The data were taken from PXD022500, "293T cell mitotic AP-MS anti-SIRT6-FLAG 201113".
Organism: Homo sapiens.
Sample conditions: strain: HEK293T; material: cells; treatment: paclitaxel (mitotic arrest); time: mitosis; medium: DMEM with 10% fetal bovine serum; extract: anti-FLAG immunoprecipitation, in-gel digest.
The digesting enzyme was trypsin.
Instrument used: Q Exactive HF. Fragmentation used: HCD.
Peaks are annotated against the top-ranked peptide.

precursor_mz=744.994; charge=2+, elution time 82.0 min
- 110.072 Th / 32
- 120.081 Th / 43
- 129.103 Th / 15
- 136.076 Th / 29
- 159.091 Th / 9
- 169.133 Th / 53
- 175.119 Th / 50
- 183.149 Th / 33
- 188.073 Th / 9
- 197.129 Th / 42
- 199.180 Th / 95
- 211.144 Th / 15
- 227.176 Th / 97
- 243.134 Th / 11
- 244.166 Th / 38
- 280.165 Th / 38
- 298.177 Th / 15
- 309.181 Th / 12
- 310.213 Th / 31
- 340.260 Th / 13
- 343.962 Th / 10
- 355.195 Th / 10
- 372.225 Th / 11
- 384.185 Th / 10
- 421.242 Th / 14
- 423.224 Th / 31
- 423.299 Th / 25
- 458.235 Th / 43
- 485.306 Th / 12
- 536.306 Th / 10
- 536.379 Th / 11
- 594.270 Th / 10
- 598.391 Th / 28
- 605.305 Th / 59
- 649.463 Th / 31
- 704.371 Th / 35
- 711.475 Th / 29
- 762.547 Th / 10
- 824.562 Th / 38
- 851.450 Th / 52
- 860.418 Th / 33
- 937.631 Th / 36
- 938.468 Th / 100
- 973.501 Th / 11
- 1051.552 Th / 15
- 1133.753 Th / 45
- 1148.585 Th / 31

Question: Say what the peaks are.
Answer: 129.103 y1-H2O | 199.180 a2 | 227.176 b2 | 244.166 y2 | 310.213 PVL internal | 340.260 LLL internal | 355.195 y3-NH3 | 372.225 y3 | 423.299 PVLL internal | 485.306 y4 | 536.379 PVLLL internal | 598.391 y5 | 649.463 PVLLLL internal | 711.475 y6 | 824.562 y7 | 937.631 y8 | 1133.753 y10

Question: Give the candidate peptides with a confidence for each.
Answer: ILEPVLLLLLQPK
Assignment confidence: near certain
Other contenders: none

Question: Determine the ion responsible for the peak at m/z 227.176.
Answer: At m/z 227.176 the ion is b2, which denotes the first 2 residues (IL), charge 1+.

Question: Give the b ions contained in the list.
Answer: b2.

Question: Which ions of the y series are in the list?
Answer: y2, y3, y4, y5, y6, y7, y8 and y10.